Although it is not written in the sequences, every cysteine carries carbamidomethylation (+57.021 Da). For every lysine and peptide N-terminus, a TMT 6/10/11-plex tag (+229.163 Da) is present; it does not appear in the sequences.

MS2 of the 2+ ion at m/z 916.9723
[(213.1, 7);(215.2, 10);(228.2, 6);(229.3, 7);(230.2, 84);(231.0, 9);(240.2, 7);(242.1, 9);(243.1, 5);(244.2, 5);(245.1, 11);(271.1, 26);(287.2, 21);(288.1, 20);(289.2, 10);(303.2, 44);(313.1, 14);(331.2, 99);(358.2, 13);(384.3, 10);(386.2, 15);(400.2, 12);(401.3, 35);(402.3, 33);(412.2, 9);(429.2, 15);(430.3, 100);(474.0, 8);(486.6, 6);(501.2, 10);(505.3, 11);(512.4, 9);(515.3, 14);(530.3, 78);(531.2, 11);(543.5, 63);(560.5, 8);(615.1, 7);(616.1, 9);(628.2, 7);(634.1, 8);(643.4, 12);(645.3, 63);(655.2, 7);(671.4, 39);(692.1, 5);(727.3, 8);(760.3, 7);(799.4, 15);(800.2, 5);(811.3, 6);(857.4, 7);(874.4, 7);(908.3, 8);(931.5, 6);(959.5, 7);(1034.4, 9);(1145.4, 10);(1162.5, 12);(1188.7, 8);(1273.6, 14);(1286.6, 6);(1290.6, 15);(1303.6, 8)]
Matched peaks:
430.3	b2
331.2	b1
530.3	y4
543.5	b3
645.3	y5
303.2	a1
671.4	b4
401.3	y3
271.1	y2-NH3
799.4	b5
1290.6	y10
515.3	a3
1273.6	y10-NH3
1162.5	y9
643.4	a4
531.2	y4 13C
1145.4	y9-NH3
384.3	y3-NH3
1034.4	y8
412.2	b2-H2O
512.4	y4-H2O
1303.6	b9
1188.7	b8
874.4	y7
857.4	y7-NH3
760.3	y6
959.5	b6
931.5	a6
1286.6	b9-NH3
Sequences that fit:
#1 TVIQQCNDDEILR - confident
Modifications: only the fixed ones
Formula: C73[13C]4H130N21[15N]O27S
Theoretical neutral mass: 1831.9301 Da
Precursor mass error: -0.0 ppm
Bond coverage: 10 of 12
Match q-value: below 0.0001
Protein match: Integrin alpha-2 (Itga2, Q62469)
Taxon: Mus musculus
Residues the ladder does not order: I11-R13

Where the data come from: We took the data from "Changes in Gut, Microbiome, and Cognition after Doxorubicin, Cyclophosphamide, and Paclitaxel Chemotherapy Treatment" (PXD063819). The sample derives from Mus musculus. The protein sample was treated with trypsin for digestion. Note that the instrument was Orbitrap Eclipse. MS2 resolution: low (0.5 m/z tolerance).